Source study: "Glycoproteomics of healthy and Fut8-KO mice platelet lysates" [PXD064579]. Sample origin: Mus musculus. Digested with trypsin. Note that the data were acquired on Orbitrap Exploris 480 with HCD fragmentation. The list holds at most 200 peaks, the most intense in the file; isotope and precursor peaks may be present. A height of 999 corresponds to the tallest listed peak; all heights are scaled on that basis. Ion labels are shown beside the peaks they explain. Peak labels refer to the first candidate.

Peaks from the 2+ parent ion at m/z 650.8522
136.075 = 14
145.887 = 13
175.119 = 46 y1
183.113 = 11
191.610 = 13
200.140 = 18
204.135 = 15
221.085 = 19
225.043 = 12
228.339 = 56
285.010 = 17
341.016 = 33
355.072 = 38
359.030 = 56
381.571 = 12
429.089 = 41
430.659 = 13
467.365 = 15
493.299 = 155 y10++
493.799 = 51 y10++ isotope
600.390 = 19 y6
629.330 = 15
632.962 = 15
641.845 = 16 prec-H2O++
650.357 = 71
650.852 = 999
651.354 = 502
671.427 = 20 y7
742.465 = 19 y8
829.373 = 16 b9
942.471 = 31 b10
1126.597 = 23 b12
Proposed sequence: (+42.01)-GTDSRAAGALLAR
Chance of being right: 0.99
PTMs: acetylation on the N-terminus | Elemental formula: C53H93N19O19 | Protein match: Glutamate--cysteine ligase regulatory subunit (Gclm, O09172) | Neutral mass: 1299.690 Da | Stretches of unproven order: G1-D3, S4-R5, G8-A9, L11-A12